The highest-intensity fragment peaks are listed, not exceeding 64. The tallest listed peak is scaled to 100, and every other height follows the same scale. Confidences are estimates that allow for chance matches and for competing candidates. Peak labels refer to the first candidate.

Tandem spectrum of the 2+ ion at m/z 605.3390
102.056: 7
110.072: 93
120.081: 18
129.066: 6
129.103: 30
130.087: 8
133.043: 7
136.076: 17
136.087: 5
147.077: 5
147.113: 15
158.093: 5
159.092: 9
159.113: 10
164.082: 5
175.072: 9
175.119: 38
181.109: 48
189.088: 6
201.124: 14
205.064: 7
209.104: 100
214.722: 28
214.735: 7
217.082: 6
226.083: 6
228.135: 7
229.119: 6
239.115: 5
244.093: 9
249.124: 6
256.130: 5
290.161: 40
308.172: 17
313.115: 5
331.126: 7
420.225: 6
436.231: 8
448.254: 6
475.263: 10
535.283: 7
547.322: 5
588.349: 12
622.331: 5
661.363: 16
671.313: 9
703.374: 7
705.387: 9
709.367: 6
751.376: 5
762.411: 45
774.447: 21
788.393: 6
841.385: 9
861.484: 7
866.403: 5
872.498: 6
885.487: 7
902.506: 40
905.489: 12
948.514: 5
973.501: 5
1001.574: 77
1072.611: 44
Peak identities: 209.10 -> b2, 110.07 -> immonium H, 1001.57 -> y9, 181.11 -> a2, 1072.61 -> y10, 290.16 -> b3-H2O, 902.51 -> y8, 175.12 -> y1, 774.45 -> y7, 308.17 -> b3, 661.36 -> y6, 201.12 -> internal VT, 436.23 -> b4, 228.14 -> internal VQ, 885.49 -> y8-NH3, 448.25 -> y4, 158.09 -> y1-NH3, 547.32 -> y5
Shortlist:
1. HAVQLNVTATR (prob. 99%)
PTMs: none
Monoisotopic mass: 1208.6626 Da
Error: +0.7 ppm
Intensity explained: 57%
Backbone bonds with an ion: 8 of 10
Protein match: Fatty acyl-CoA reductase 2 (FAR2, Q96K12)
Position in protein: 123-133
Precursor neutral mass: 1208.663 Da

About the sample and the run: Conditions of this sample: material: SDS-PAGE gel band of immunoprecipitate; treatment: immunoprecipitation with monoclonal antibody; extract: antibody pull-down, in-gel digest. Protease: trypsin. Fragmentation: HCD.